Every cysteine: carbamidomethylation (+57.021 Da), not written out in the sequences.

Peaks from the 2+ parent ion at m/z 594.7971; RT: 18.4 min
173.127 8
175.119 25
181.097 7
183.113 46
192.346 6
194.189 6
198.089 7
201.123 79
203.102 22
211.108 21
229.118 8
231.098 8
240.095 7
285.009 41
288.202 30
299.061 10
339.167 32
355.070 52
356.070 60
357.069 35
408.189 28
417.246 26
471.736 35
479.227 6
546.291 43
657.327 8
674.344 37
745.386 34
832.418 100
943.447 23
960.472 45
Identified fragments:
y1: 175.12
y2: 288.20
y3: 417.25
y4: 546.29
y5: 674.34
y6: 745.39
y7: 832.42
y8: 960.47
b2: 229.12
y5-NH3: 657.33
y8-NH3: 943.45
y8-H2O 2+: 471.74
b2-H2O: 211.11
b3-H2O: 339.17
a2: 201.12
Best hit: EVQSAQEEIR - high
Modified residues: none | Elemental formula: C48H81N15O20 | Error: +1.2 ppm | Intensity explained: 61% | Backbone bonds with an ion: 8 of 9 | Measured neutral mass: 1187.580 Da | Residues whose order the peaks leave open: E1-V2

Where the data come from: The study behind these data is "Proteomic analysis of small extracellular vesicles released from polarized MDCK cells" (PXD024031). The sample was prepared from Canis lupus familiaris. Serum-free media cleared by stepwise centrifugation and 0.22 µm filtration; sEVs pelleted by ultracentrifugation (P100); TCA precipitation; DTT/iodoacetic acid; trypsin; SCX and C18 tip cleanup; EASY-nLC 1200 with Q Exactive Plus, data-dependent MS/MS. The sample: strain: MDCK; material: small extracellular vesicles (100,000 g pellet) from conditioned medium; medium: culture medium without fetal bovine serum. The digesting enzyme was trypsin.